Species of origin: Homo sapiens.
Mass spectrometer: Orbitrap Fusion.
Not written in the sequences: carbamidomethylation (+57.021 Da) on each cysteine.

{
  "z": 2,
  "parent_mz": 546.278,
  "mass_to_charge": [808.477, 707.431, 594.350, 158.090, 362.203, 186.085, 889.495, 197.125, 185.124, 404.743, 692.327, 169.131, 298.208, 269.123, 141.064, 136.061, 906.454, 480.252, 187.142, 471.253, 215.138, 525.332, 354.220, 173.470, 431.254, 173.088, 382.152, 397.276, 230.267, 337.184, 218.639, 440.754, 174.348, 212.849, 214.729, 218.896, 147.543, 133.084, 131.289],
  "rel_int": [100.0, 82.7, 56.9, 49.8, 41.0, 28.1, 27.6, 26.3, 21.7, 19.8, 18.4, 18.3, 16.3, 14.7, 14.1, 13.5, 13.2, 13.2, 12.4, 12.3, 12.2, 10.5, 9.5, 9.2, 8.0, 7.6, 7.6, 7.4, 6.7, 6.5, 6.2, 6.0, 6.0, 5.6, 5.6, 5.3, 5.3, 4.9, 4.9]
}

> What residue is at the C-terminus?
Arginine, i.e. R.

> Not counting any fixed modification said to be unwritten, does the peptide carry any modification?
Yes. On the peptide: phosphorylation on S5 and a heavy SILAC label on R9.

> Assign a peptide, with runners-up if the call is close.
NATLS[+79.9663]QVLR[+10.0083]
Est. probability: 99%
Also possible: none in contention

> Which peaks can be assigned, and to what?
y7-H3PO4 = 808.48 | y6-H3PO4 = 707.43 | y5-H3PO4 = 594.35 | a2 = 158.09 | b2 = 186.09 | int TL-H2O = 197.13 | y1 = 185.12 | y7-H3PO4^2+ = 404.74 | y5 = 692.33 | y2 = 298.21 | b3-H2O = 269.12 | y7 = 906.45 | y8-H2O^2+ = 480.25 | int TL-CO = 187.14 | int TL = 215.14 | y4 = 525.33 | y6-H3PO4^2+ = 354.22 | int AT = 173.09 | y3 = 397.28